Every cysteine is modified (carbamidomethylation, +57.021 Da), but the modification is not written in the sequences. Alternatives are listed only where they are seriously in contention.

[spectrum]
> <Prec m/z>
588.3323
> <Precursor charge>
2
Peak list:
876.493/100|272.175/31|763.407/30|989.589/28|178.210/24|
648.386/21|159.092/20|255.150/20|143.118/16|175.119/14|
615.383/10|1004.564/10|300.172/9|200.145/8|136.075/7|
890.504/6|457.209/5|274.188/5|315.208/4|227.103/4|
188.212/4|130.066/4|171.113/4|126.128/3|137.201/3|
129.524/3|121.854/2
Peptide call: WLLDQVFVR (confidence 0.99)
Mods: none
Elemental formula: C57H86N14O13
Error: +0.1 ppm
Protein match: DENN domain-containing protein 5B (LOC113508422, A0A7E5X3N3)
Position in protein: 1053-1061
Species: Trichoplusia ni
Peak annotations:
  159.09 imm(W)
  175.12 y1
  272.18 a2
  274.19 y2
  300.17 b2
  648.39 y5
  763.41 y6
  876.49 y7
  989.59 y8

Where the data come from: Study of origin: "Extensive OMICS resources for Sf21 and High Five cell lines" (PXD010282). Species listed for the study: Spodoptera frugiperda and Trichoplusia ni. Experimental condition: strain: High Five; material: cells; extract: tryptic peptides, high pH reversed-phase prefractionated; method: MaxQuant Andromeda peak list, HCD FTMS. Protease used: trypsin. Fragments with a clear isotope pattern were recalculated as singly charged ions.